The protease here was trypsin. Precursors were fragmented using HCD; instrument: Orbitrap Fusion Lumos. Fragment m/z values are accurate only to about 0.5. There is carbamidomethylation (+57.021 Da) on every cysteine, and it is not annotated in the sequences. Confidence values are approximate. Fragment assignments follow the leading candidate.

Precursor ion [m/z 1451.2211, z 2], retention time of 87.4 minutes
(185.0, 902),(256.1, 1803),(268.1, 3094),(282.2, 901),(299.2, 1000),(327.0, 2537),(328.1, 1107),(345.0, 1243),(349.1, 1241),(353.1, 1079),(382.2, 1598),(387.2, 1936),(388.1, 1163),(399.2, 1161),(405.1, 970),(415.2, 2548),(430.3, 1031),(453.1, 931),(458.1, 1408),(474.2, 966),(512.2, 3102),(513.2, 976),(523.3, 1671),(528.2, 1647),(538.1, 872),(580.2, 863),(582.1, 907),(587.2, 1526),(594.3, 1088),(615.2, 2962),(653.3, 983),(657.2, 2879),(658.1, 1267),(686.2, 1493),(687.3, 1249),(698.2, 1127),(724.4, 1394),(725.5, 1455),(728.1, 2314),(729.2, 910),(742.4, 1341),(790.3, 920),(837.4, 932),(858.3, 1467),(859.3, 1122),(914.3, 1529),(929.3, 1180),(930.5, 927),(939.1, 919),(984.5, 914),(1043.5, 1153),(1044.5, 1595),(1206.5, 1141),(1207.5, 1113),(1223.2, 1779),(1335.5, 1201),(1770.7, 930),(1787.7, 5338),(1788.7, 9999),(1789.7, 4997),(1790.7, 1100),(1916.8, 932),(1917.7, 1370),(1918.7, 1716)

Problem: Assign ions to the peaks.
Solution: 1787.7 = y(15); 512.2 = y(4); 327.0 = b(4); 256.1 = b(3); 858.3 = y(7); 725.5 = b(8); 458.1 = b(5); 1917.7 = y(16) M+1; 349.1 = y(3); 1335.5 = y(11); 929.3 = y(8); 1043.5 = y(9); 1206.5 = y(10); 698.2 = y(6); 594.3 = y(5)-17; 430.3 = a(5); 299.2 = a(4); 513.2 = y(4) M+1; 1916.8 = y(16); 1770.7 = y(15)-17; 185.0 = b(2)

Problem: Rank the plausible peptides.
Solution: LAAAMPVAFLEPQLNEYNACSVYTTK
Confidence: good, 90%

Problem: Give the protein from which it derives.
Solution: Ryanodine receptor 1 (RYR1, P21817), residues 3197 to 3222.

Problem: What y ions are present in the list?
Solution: y3, y4, y6, y7, y8, y9, y10, y11, y15 and y16.